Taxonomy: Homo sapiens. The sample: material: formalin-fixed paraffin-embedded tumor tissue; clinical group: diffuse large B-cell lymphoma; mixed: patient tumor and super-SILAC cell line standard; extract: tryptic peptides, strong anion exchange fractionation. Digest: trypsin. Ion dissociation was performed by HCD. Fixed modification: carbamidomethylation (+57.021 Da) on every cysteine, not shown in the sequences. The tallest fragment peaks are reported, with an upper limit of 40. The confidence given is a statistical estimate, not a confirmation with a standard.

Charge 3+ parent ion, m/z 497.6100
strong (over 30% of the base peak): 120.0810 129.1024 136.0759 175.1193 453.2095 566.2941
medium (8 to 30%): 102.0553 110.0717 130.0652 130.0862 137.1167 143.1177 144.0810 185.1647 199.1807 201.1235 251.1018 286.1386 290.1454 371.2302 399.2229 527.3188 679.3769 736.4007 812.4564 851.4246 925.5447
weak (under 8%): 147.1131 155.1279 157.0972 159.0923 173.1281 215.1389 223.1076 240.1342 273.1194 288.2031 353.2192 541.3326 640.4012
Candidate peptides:
1. LKELGVN(+0.98)GLIYDR: confident, 98%
PTMs: deamidation on N7 | Formula: C67H111N17O21 | Explained intensity: 66% | Organism: Homo sapiens | Observed mass: 1489.808 Da | Residues the ladder does not order: L1-E3, L4-G5
Peak labels: [(102.0553, "imm. E"), (129.1024, "int(GV-CO)"), (136.0759, "imm. Y"), (157.0972, "int(GV)"), (175.1193, "y(1)"), (273.1194, "y(2)-NH3"), (286.1386, "int(N(+0.98)GL)"), (290.1454, "y(2)"), (353.2192, "b(3)-H2O"), (371.2302, "b(3)"), (399.2229, "int(ELGV)"), (453.2095, "y(3)"), (541.3326, "b(5)"), (566.2941, "y(4)"), (640.4012, "b(6)"), (679.3769, "y(5)"), (736.4007, "y(6)"), (812.4564, "b(8)"), (851.4246, "y(7)"), (925.5447, "b(9)")]